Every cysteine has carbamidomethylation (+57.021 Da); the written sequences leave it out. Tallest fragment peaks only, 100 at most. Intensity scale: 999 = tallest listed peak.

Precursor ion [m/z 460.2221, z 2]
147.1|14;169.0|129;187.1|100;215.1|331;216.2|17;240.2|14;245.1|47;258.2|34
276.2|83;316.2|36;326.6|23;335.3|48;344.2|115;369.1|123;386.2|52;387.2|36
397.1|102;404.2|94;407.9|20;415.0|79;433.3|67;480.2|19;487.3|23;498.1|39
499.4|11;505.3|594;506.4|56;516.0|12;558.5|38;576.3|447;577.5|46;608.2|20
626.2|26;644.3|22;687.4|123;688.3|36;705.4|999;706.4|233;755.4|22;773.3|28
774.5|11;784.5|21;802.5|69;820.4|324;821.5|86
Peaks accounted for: y(1) at 147.1 | a(2) at 187.1 | b(2) at 215.1 | y(2)-H2O at 258.2 | y(2) at 276.2 | a(3) at 316.2 | b(3) at 344.2 | y(3)-H2O at 386.2 | b(4)-H2O at 397.1 | y(3) at 404.2 | y(4)-H2O at 487.3 | y(4) at 505.3 | y(4) 13C at 506.4 | y(5) at 576.3 | y(5) 13C at 577.5 | b(6)-H2O at 626.2 | b(6) at 644.3 | y(6)-H2O at 687.4 | y(6) at 705.4 | y(6) 13C at 706.4 | b(7)-H2O at 755.4 | b(7) at 773.3 | y(7)-H2O at 802.5 | y(7) at 820.4 | y(7) 13C at 821.5
Best hit: VDEATQEK (99%)
PTMs: none
Elemental formula: C37H62N10O17
Calculated mass: 918.4294 Da
Precursor error: +0.2 ppm
Explained intensity: 83%
Backbone bonds with an ion: 7 of 7
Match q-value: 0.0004
Protein match: Ribonuclease R (rnr, O32231)
Residues: 581-588
Protein's organism: Bacillus subtilis
Order taken from the database: none

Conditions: The biological source of the sample is Bacillus subtilis subsp. subtilis str. 168. The study looks for new ribosome rescue factors in Bacillus subtilis and identifies YlmH as a ribosome-associated quality control factor. Proteomics of anti-FLAG pull-downs (YlmH-FLAG, other tagged proteins and an untagged control) confirmed that YlmH co-purifies with 50S ribosomal subunit proteins. Recorded for this sample: strain: 168; material: cells; medium: LB; extract: anti-FLAG affinity pull-down, in-gel tryptic digest. Digestion: trypsin. Instrument: Q Exactive Plus. Expect fragment mass errors of up to 0.5 m/z.